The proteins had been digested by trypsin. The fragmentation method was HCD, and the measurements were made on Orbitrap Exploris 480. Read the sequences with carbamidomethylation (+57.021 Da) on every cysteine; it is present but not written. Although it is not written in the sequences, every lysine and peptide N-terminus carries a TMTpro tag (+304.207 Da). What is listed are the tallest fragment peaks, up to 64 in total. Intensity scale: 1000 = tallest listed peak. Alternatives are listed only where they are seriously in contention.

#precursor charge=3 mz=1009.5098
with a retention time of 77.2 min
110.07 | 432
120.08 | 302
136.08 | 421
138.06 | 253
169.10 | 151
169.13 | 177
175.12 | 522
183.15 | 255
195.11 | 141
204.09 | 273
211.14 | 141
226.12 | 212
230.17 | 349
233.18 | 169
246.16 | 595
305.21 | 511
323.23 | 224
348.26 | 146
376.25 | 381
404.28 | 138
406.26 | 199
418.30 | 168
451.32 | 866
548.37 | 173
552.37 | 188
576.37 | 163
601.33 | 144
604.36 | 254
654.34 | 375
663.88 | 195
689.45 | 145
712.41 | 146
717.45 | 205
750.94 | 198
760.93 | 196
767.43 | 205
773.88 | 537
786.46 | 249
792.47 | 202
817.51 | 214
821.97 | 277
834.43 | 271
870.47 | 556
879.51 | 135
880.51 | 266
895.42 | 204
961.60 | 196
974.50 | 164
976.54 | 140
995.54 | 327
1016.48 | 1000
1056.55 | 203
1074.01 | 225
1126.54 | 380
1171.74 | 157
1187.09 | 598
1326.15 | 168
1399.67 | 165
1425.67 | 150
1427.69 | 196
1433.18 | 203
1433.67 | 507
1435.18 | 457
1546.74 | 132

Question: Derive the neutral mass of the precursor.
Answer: From (m/z − 1.00728) × 3 we get 3025.508 Da.

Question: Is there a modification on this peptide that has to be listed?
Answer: Modifications to report: none.

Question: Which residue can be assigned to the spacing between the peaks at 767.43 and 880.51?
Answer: Delta = 113.08; match: leucine or isoleucine (L/I) (residue mass 113.08).

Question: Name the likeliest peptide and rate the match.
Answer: AYDLLDIEQDTYRYETTGLSEAR
Assignment confidence: 0.90
Other possibilities: n/a

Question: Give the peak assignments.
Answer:
mz,ion
175.12,y1
246.16,y2
834.43,y8
1126.54,y10
1546.74,y13
773.88,y13^2+
895.42,y15^2+
1016.48,y17^2+
1074.01,y18^2+
1187.09,y20^2+
376.25,b1
654.34,b3
767.43,b4
880.51,b5
995.54,b6
1427.69,y12-H2O
348.26,a1
136.08,imm(Y)
305.21,intact tag